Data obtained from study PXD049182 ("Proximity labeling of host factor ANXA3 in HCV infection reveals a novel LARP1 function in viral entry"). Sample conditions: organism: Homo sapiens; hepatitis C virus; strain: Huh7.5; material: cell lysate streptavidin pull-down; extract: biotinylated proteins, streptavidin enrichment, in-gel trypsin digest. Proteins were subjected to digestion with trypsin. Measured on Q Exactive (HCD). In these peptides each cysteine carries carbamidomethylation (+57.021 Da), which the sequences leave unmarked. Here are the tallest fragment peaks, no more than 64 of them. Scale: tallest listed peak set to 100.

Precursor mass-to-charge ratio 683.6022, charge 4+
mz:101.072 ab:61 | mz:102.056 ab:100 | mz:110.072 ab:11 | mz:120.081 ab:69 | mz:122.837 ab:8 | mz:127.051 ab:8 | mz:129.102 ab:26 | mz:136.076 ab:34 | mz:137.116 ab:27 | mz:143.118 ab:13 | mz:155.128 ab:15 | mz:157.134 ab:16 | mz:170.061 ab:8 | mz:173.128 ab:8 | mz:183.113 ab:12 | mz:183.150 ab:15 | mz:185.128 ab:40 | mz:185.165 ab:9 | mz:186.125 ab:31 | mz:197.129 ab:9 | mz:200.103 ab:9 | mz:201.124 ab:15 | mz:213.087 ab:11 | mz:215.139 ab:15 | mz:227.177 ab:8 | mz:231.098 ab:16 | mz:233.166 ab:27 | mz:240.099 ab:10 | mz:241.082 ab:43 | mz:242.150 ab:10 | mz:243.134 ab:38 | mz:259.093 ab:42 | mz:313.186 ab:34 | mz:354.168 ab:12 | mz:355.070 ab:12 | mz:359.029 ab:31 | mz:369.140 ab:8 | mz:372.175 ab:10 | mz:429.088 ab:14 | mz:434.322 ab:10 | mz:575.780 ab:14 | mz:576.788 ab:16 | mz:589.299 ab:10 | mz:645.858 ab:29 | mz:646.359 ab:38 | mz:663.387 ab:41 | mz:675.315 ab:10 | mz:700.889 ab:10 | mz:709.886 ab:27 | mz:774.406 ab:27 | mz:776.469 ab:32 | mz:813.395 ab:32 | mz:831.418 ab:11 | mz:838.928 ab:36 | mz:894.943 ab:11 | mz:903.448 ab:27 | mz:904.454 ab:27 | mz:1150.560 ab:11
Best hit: IAQLEEELEEEQGNTELINDR[+10.0083]LK[+8.0142] - secure
Modified residues: a heavy SILAC label on R21 and a heavy SILAC label on K23; Calculated monoisotopic mass: 2730.3679 Da; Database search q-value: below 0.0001; Neutral mass: 2730.380 Da; Stretches of unproven order: I1-A2, L4-E7, G13-L17, N19-D20, R21-L22
Peak labels: 102.056 = imm. E | 101.072 = imm. Q | 663.387 = y5 | 185.128 = b2 | 646.359 = y5-NH3 | 838.928 = y14²⁺ | 313.186 = b3 | 776.469 = y6 | 813.395 = b7 | 645.858 = y11²⁺ | 774.406 = y13²⁺ | 137.116 = y1-H2O | 903.448 = y15²⁺ | 709.886 = y12²⁺ | 157.134 = a2 | 155.128 = y1 | 894.943 = y15-NH3²⁺ | 372.175 = int LEE | 434.322 = y3 | 700.889 = y12-H2O²⁺